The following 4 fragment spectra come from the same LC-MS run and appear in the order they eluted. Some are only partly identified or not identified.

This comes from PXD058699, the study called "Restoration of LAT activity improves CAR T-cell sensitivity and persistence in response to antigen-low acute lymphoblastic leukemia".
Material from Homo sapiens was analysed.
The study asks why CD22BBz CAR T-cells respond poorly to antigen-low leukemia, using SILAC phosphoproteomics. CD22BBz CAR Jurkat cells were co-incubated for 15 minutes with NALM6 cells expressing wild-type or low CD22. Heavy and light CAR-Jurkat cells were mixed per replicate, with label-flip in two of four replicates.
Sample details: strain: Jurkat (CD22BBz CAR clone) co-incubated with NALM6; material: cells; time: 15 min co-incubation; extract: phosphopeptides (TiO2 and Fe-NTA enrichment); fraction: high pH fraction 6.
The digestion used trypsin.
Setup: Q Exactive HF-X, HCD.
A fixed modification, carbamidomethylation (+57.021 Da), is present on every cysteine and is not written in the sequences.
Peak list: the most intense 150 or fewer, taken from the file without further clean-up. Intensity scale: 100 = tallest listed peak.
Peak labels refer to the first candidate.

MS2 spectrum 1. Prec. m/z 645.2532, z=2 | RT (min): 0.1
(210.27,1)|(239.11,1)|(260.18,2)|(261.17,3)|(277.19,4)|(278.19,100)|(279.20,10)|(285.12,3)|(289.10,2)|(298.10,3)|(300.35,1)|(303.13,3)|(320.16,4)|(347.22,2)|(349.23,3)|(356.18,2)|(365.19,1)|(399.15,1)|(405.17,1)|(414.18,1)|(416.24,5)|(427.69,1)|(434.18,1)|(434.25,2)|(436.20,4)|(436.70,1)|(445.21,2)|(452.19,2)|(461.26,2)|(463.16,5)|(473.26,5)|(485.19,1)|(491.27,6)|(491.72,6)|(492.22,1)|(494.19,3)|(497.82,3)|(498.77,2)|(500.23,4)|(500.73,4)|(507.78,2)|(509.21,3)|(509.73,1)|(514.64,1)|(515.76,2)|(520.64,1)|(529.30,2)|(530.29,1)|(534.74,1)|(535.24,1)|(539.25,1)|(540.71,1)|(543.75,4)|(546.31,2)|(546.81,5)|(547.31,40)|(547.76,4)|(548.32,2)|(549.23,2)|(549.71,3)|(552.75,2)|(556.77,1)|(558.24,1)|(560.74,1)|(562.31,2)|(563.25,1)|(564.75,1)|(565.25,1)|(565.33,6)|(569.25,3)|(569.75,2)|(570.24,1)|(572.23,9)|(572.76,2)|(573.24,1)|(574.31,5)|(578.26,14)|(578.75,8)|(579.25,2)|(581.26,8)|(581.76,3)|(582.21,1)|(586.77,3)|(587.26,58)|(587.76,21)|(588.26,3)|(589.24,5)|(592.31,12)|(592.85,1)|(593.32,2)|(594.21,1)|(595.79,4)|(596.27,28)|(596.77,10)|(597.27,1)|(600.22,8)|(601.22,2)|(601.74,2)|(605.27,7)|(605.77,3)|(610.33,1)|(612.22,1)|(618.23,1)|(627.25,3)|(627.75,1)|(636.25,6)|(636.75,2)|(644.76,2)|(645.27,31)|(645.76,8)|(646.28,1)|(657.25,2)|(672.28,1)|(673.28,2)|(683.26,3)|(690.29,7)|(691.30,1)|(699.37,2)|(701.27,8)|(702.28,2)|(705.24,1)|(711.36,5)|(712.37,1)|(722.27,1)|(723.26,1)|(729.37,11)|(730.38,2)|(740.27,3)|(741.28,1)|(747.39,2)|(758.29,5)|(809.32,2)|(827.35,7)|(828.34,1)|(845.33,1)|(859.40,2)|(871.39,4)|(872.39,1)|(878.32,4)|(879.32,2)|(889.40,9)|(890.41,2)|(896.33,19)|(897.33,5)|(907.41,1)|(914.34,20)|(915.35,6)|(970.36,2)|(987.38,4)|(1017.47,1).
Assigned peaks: y2 +PR(+6) at 278.19; y5 +GSS(ph) at 589.24; y6 +T at 690.29; y7 +H at 827.35; y7++ at 414.18; y8 +C at 987.38; y8++ at 494.19; y10++ +SQ at 601.74; b3 +SSQ at 303.13; b4 +C at 463.16; b5 +H at 600.22; b6 +T at 701.27; b7 +G at 758.29; b8 +S at 845.33; y2-H2O at 260.18; y2-NH3 at 261.17; y3-H3PO4 at 347.22; y4-H3PO4 at 434.25; y5-H3PO4 at 491.27; y6-H3PO4 at 592.31; y6-H2O at 672.28; y6-NH3 at 673.28; y7-H3PO4 at 729.37; y7-H3PO4++ at 365.19; y7-H2O++ at 405.17; y8-H3PO4 at 889.40; y8-NH3 at 970.36; y8-H3PO4++ at 445.21; y8-H2O++ at 485.19; y9-H3PO4 at 1017.47; y9-H2O++ at 549.23; y9-NH3++ at 549.71; y10-H3PO4++ at 552.75; b3-H2O at 285.12; b5-H2O at 582.21; b6-H2O at 683.26; b7-H2O at 740.27; b9-H3PO4 at 914.34; p-H3PO4++ at 596.27; p-H2O++ at 636.25; int. HT at 239.11; int. QC at 289.10; int. CH at 298.10; int. CHT at 399.15; y2 isotope at 279.20; y6-H3PO4 isotope at 593.32; p-H3PO4++ isotope at 596.77; p-H3PO4++ 2nd isotope at 597.27; b5 isotope at 601.22; p-H2O++ isotope at 636.75; y6 isotope at 691.30; b6 isotope at 702.28; y7-H3PO4 isotope at 730.38; b7-H2O isotope at 741.28; y7 isotope at 828.34; y8-H3PO4 isotope at 890.41; b9-H3PO4 isotope at 915.35
Candidate sequences: {"SSQCHTGSS(ph)PR(+6)": 0.90}
Theoretical neutral mass: 1288.4963 Da
Protein: NF-kappa-B-repressing factor (NKRF, O15226)

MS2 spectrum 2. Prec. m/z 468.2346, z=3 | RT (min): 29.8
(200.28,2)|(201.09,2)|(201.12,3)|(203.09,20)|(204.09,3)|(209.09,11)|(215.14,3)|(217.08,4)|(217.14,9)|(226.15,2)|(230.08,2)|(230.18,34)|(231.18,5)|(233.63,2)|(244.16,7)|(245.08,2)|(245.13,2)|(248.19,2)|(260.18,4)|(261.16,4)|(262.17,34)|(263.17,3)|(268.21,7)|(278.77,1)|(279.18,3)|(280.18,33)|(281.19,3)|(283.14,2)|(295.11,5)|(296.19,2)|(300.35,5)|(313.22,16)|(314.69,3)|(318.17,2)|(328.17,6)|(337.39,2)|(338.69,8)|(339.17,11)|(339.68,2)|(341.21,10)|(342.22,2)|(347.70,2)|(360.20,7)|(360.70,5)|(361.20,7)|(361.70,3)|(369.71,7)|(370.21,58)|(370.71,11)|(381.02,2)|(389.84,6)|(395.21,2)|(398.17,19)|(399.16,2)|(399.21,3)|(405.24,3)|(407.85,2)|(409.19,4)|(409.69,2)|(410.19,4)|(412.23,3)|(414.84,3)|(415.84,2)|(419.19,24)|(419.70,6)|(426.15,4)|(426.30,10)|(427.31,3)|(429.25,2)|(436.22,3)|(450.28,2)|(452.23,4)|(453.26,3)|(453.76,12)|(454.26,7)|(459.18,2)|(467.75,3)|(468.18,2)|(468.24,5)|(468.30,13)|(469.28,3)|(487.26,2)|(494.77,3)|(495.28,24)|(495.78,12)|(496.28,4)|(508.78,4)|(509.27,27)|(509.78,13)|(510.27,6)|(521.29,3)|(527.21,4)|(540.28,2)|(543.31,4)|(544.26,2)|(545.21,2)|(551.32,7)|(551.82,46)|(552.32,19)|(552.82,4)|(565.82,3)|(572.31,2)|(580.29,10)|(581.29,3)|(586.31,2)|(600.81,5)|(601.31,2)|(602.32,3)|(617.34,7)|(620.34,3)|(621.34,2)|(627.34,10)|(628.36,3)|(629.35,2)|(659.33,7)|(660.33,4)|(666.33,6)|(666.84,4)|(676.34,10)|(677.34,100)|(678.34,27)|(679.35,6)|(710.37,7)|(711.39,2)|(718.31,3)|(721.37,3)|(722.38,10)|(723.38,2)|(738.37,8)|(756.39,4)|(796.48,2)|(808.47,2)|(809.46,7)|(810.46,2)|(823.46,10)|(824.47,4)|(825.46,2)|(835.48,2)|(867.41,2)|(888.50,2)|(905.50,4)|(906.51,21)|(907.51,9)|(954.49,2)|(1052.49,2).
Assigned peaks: y2 +EK(+4) at 280.18; y3 +D at 395.21; y4 +G at 452.23; y6 +AG at 580.29; y7 +P at 677.34; y7++ at 339.17; y8 +K(+4) at 809.46; y8++ at 405.24; y9 +P at 906.51; y9++ at 453.76; y10++ +T(ph) at 544.26; y11++ +L at 600.81; y12++ +M at 666.33; b2 +AM at 203.09; y2-H2O at 262.17; y7-H2O at 659.33; y9-H2O at 888.50; y10-H3PO4++ at 495.28; y11-H3PO4++ at 551.82; y12-H3PO4++ at 617.34; b4-H3PO4 at 399.21; b6-H3PO4++ at 314.69; b8-H3PO4 at 796.48; p+++ at 468.24; int. DE-CO at 217.08; int. ML-CO at 217.14; int. GGD at 230.08; int. PK(+4) at 230.18; int. DE at 245.08; int. ML at 245.13; int. PAGG at 283.14; int. LT(ph) at 295.11; int. PAGGD at 398.17; int. MLT(ph) at 426.15; int. PAGGDE at 527.21; b2 isotope at 204.09; int. PK(+4) isotope at 231.18; y2-H2O isotope at 263.17; y2 isotope at 281.19; y7++ isotope at 339.68; y9++ isotope at 454.26; y10-H3PO4++ isotope at 495.78; y10-H3PO4++ 2nd isotope at 496.28; y11-H3PO4++ isotope at 552.32; y11-H3PO4++ 2nd isotope at 552.82; y6 isotope at 581.29; y7-H2O isotope at 660.33; y12++ isotope at 666.84; y7 isotope at 678.34; y7 2nd isotope at 679.35; y9 isotope at 907.51
Candidate sequences: {"AMLT(ph)PK(+4)PAGGDEK(+4)": 0.99}
Theoretical neutral mass: 1401.6815 Da
Protein: Proliferation marker protein Ki-67 (MKI67, P46013)

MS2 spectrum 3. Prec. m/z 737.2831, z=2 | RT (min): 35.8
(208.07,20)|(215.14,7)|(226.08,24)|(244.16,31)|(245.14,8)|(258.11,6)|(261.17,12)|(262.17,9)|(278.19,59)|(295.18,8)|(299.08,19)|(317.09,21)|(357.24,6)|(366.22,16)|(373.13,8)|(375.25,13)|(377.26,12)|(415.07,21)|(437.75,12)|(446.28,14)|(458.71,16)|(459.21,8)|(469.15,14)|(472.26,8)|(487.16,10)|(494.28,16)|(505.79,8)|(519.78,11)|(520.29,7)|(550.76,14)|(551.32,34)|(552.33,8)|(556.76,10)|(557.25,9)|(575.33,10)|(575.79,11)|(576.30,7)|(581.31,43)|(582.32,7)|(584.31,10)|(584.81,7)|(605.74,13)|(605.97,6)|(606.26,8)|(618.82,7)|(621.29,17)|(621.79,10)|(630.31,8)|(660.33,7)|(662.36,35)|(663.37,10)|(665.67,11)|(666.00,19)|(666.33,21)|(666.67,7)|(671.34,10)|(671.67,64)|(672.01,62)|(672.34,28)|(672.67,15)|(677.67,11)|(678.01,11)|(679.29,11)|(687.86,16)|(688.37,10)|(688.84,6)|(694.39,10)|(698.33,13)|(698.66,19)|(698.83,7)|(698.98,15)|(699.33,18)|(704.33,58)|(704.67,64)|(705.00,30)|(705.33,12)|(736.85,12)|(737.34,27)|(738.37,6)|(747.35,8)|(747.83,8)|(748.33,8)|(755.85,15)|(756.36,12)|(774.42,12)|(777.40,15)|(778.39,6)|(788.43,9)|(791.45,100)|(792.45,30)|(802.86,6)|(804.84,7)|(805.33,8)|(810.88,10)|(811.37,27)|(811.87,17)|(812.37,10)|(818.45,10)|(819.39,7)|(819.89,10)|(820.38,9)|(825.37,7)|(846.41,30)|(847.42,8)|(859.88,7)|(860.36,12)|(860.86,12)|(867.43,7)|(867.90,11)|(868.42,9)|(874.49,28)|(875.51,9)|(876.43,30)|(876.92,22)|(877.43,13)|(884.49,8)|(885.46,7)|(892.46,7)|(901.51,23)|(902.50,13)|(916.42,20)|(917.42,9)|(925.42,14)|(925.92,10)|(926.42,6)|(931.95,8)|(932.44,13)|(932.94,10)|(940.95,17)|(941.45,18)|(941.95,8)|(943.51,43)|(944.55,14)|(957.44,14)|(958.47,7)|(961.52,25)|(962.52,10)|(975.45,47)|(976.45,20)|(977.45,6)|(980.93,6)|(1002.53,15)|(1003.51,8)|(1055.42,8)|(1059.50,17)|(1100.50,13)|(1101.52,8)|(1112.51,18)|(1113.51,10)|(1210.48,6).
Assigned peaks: y2 +NR(+6) at 295.18; y3 +A at 366.22; y4 +Q at 494.28; y5 +S at 581.31; y6 +L at 694.39; y7 +P at 791.45; y9 +ST(ph) at 1059.50; b3 +SS(ph)C at 415.07; y7-NH3 at 774.42; y8-H3PO4++ at 437.75; y9-H3PO4 at 961.52; b3-H3PO4 at 317.09; y5 isotope at 582.32; y7 isotope at 792.45; y9-H3PO4 isotope at 962.52
Candidate sequences: {"SS(ph)CST(ph)PLSQANR(+6)": 0.55, "S(ph)SCST(ph)PLSQANR(+6)": 0.40}
Localization is not certain.
Protein: Eukaryotic translation initiation factor 4E transporter (EIF4ENIF1, Q9NRA8)

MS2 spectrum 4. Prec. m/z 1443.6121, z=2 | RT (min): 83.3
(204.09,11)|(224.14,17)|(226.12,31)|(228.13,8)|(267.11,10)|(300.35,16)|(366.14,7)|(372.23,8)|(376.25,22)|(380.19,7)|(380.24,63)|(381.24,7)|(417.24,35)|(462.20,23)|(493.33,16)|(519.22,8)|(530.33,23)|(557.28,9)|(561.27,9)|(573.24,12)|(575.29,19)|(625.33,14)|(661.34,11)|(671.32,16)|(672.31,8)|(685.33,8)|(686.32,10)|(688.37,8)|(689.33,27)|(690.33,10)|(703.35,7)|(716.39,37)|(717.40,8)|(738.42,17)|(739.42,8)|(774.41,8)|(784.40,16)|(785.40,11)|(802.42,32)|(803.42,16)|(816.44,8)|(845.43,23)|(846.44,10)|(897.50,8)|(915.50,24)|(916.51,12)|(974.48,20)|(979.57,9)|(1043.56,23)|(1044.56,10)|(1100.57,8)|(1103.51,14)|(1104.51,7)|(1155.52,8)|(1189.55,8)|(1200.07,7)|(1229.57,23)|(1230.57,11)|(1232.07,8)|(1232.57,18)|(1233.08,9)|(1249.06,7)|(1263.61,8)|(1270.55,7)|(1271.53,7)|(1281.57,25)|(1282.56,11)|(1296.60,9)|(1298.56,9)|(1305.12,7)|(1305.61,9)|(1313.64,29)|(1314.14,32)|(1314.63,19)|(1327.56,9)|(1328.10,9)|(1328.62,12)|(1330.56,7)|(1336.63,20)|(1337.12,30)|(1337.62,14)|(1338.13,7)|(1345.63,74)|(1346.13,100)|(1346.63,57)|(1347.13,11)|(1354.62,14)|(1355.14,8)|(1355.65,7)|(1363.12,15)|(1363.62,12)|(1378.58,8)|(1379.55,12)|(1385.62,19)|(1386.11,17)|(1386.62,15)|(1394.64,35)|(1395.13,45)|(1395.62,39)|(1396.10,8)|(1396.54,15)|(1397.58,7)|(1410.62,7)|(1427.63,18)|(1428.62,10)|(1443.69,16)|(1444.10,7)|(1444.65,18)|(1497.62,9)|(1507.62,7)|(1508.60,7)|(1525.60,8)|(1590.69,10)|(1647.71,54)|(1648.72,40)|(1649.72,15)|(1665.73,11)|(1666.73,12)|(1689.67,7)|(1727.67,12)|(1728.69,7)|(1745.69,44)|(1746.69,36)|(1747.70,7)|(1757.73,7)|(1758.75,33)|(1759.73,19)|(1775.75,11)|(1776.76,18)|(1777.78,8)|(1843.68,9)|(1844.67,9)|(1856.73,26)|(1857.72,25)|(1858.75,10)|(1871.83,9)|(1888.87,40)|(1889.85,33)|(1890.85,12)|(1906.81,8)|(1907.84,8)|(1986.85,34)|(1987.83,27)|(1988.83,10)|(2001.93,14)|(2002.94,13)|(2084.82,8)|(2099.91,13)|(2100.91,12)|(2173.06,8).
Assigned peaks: y3 +HEK(+4) at 417.24; y4 +I at 530.33; y6 +GE at 716.39; y7 +E at 845.43; y8 +E at 974.48; y9 +E at 1103.51; y11 +GS(ph) at 1327.56; y15 at 1843.68; y17 +LQ at 2084.82; b2 +VQ at 228.13; b5 +SGM(ox) at 519.22; b7 +GL at 689.33; b8 +I at 802.42; b9 +L at 915.50; b10 +Q at 1043.56; b11 +G at 1100.57; y11-H3PO4 at 1229.57; y12-H3PO4 at 1396.54; y13-H3PO4 at 1525.60; y15-H3PO4 at 1745.69; y17-H3PO4 at 1986.85; y18-H3PO4 at 2099.91; b7-CH4SO at 625.33; b7-H2O at 671.32; b8-H2O at 784.40; b9-H2O at 897.50; b10-CH4SO at 979.57; a7 at 661.34; p-H3PO4++ at 1394.64; b7-H2O isotope at 672.31; b7 isotope at 690.33; y6 isotope at 717.40; b8-H2O isotope at 785.40; b8 isotope at 803.42; y7 isotope at 846.44; b9 isotope at 916.51; b10 isotope at 1044.56; y9 isotope at 1104.51; y11-H3PO4 isotope at 1230.57; p-H3PO4++ isotope at 1395.13; y15-H3PO4 isotope at 1746.69; y15-H3PO4 2nd isotope at 1747.70; y15 isotope at 1844.67; y17-H3PO4 isotope at 1987.83; y17-H3PO4 2nd isotope at 1988.83; y18-H3PO4 isotope at 2100.91
Candidate sequences: {"VQSGM(ox)GLILQGYES(ph)GS(ph)EEEGEIHEK(+4)": 0.90, "VQSGM(ox)GLILQGY(ph)ESGS(ph)EEEGEIHEK(+4)": 0.10}
Localization is not certain.
Theoretical neutral mass: 2885.2017 Da
Protein: Serine/threonine-protein kinase PRP4 homolog (PRP4K, Q13523)